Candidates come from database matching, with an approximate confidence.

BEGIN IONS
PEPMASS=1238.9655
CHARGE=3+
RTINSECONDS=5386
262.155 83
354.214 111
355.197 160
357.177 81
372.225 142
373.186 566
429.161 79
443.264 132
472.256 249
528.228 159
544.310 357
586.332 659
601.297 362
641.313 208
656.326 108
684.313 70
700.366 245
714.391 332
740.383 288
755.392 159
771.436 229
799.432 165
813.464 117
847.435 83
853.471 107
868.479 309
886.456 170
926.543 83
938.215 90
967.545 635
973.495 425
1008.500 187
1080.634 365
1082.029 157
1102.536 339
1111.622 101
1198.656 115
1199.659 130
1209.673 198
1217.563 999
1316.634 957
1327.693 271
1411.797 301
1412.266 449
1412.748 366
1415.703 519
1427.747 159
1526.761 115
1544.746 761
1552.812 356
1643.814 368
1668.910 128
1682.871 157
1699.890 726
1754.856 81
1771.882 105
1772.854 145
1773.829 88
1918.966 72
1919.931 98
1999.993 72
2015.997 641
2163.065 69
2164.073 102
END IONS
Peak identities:
  354.21 y(3)-H2O
  355.20 y(3)-NH3
  357.18 IEN internal
  372.23 y(3)
  373.19 PFQ internal
  429.16 PDSE internal
  443.26 y(4)
  472.26 PFQV internal
  528.23 PDSEV internal
  544.31 y(5)
  601.30 PFQVE internal
  641.31 PDSEVL internal
  656.33 b(6)
  700.37 PFQVEV internal
  755.39 b(7)
  771.44 y(7)
  868.48 b(8)
  886.46 y(8)
  967.55 b(9)
  973.50 y(9)
  1008.50 y(18) 2+
  1080.63 b(10)
  1082.03 y(19) 2+
  1102.54 y(10)
  1209.67 b(11)
  1217.56 y(11)
  1316.63 y(12)
  1415.70 y(13)
  1544.75 y(14)
  1552.81 b(15)
  1643.81 y(15)
  1682.87 b(16)-NH3
  1699.89 b(16)
  1754.86 y(16)-NH3
  1771.88 y(16)
  2016.00 y(18)
  2163.07 y(19)
  2164.07 y(19) isotope
Proposed peptides:
#1 VKPDSEVLVIENGTAFPFQVEVVDESDNITAQPK: near certain, 99%
Formula: C165H260N40O57 | Theoretical neutral mass: 3713.8676 Da | Explained intensity: 72% | Backbone bonds with an ion: 21 of 33 | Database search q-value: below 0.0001 | Source protein: Structural maintenance of chromosomes flexible hinge domain-containing protein 1 (Smchd1, Q6P5D8) | Observed mass: 3713.875 Da | Order not fixed by the main ion series: V1-E6, N12-A15, P17-F18, N28-I29, Q32-K34

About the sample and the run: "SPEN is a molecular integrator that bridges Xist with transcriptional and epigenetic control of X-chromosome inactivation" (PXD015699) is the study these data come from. The biological material was derived from Mus musculus. Protein digestion was performed with trypsin. Acquisition: HCD on Q Exactive HF-X.